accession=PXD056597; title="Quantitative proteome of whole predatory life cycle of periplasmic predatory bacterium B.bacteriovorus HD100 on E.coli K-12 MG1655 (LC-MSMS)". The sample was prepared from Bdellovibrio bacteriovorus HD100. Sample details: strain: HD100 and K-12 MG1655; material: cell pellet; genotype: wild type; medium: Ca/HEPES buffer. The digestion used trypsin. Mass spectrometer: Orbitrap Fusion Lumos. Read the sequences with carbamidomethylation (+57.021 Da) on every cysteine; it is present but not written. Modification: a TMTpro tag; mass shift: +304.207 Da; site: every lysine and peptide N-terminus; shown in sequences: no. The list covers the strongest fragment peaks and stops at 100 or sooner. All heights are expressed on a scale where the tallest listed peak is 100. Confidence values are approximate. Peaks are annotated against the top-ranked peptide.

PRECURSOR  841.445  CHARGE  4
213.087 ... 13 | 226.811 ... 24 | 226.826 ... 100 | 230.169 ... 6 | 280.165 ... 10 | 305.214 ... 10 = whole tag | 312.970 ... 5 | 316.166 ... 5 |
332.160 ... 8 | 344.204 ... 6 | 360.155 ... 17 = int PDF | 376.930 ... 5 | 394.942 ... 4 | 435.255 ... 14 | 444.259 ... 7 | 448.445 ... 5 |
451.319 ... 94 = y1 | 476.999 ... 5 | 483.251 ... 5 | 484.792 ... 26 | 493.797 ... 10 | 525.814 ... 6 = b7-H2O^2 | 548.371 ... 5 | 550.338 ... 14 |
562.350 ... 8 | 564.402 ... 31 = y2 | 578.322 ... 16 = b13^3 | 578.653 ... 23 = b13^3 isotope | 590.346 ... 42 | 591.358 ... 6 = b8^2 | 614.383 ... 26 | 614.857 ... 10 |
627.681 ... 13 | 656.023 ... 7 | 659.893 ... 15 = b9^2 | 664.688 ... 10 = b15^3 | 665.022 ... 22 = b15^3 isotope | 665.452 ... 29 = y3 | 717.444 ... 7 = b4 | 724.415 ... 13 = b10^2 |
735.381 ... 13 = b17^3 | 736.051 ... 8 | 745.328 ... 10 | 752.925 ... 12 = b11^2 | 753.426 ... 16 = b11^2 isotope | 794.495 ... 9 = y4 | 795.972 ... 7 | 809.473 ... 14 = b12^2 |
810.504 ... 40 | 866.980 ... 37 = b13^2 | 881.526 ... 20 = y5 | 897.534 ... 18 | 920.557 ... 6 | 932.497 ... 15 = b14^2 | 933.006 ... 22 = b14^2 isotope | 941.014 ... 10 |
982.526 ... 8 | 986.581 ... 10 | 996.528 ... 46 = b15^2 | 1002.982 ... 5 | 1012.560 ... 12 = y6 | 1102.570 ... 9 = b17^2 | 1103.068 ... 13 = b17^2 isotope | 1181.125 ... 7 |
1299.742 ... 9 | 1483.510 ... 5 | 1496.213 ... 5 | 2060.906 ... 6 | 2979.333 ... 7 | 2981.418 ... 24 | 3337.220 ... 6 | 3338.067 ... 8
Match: GELLLTHLHEGIDMQPDFMSETLK (confident)
Modifications: only the fixed ones
Theoretical neutral mass: 3361.7547 Da
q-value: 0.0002
Species: Bdellovibrio bacteriovorus
Precursor neutral mass: 3361.751 Da
Likely interfering peptide: DGIPLSVIEAAQQSPVYK/3 at m/z 841.81, with 590.346 (b3) | 614.383 (y2) | 810.504 (y4) | 897.534 (y5) | 986.581 (b7) | 1299.742 (b10)